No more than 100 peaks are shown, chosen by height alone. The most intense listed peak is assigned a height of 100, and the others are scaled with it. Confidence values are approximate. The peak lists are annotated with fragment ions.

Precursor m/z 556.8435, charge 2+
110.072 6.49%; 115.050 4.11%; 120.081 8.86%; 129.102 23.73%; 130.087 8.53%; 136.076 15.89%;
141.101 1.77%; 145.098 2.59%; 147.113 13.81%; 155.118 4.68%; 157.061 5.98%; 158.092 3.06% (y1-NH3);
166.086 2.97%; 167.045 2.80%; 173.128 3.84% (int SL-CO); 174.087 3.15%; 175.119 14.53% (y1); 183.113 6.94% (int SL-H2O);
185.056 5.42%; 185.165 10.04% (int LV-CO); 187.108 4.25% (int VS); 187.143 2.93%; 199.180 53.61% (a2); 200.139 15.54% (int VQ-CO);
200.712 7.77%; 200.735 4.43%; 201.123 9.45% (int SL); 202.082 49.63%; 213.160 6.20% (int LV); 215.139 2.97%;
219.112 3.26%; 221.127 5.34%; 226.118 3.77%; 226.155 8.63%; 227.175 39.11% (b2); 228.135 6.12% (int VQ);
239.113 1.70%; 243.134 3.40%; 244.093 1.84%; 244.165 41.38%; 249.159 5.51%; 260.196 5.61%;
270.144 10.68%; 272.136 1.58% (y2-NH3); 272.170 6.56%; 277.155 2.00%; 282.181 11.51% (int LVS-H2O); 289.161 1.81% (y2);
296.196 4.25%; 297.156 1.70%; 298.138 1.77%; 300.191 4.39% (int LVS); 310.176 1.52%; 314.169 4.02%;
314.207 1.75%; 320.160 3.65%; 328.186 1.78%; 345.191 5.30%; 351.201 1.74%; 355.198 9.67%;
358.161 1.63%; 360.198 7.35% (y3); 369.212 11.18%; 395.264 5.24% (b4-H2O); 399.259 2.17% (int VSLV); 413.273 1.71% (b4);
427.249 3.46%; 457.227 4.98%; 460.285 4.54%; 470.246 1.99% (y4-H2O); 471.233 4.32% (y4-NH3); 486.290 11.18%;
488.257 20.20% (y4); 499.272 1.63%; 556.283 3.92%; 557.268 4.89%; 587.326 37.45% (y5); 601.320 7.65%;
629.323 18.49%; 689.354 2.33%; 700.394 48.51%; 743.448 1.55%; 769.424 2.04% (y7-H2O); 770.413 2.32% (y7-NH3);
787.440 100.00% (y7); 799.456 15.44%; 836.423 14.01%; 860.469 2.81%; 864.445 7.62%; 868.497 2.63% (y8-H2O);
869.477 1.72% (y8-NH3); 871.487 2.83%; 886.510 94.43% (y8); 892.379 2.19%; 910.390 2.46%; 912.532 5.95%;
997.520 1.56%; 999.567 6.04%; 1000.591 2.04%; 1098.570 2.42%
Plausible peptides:
1) LLVSLVQANR (confidence 99%)
Modified residues: none
Molecular formula: C49H89N15O14
Precursor error: +1.0 ppm
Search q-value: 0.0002
From protein: Annexin (LOC412487, A0A7M7L4W3)
Taxon: Apis mellifera
Neutral mass: 1111.672 Da
Order taken from the database: none
Apparently also in the isolation window: SNLVVDIEPK, 2+, precursor 557.31. Ions: y1 147.113, b2 202.082, y2 244.165, y4 486.290, y5 601.320, y7 799.456, y8 912.532

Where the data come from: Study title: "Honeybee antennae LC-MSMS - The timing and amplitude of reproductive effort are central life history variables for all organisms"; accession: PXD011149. Sample origin: Apis mellifera. Protein cleavage by trypsin. Instrument for these spectra: Q Exactive.